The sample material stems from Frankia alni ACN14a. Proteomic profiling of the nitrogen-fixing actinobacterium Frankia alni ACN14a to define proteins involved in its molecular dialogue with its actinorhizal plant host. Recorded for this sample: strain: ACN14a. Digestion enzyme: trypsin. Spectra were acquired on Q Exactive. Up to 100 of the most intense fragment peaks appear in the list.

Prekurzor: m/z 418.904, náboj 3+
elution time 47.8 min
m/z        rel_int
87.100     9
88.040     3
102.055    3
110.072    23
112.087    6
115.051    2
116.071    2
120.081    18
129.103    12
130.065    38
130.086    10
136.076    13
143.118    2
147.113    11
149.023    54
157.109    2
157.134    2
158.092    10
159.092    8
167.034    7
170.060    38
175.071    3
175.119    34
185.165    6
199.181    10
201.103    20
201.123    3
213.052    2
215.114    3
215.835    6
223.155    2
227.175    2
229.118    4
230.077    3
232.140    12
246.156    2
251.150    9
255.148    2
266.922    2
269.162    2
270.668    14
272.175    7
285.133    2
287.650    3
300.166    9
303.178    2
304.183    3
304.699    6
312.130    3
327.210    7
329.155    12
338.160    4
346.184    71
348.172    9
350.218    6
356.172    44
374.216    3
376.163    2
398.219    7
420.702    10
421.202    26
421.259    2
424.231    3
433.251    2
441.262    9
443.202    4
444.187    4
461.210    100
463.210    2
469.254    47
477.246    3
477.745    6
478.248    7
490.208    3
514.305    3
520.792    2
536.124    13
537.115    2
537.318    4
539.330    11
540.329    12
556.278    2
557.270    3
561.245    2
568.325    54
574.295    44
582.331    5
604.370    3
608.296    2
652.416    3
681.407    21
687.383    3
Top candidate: AFHLVLLDNGR
How sure: confident, 99%
Cleavages seen: 8 of 10
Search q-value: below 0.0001
Organism: Frankia alni
Order taken from the database: A1-H3
Ions assigned:
- y4, 461.210
- y3, 346.184
- b5, 568.325
- b4, 469.254
- y5, 574.295
- b3, 356.172
- y1, 175.119
- imm. H, 110.072
- b6, 681.407
- b2-H2O, 201.103
- imm. F, 120.081
- y2, 232.140
- y3-NH3, 329.155
- a5, 540.329
- internal-LL-CO, 199.181
- y1-NH3, 158.092
- y8-H2O^2, 441.262
- internal-HL, 251.150
- internal-FHL, 398.219
- internal-HLV, 350.218
- imm. R-NH3, 112.087
- y4-NH3, 444.187
- b3-H2O, 338.160
- y4-H2O, 443.202
- internal-LD, 229.118
- y6, 687.383
- y5^2, 287.650
- y2-NH3, 215.114
- imm. D, 88.040
- internal-LD-CO, 201.123
- y5-NH3, 557.270
- internal-DN, 230.077
- y5-H2O, 556.278
- internal-FH, 285.133
- internal-HL-CO, 223.155
- internal-LL, 227.175
- y1-H2O, 157.109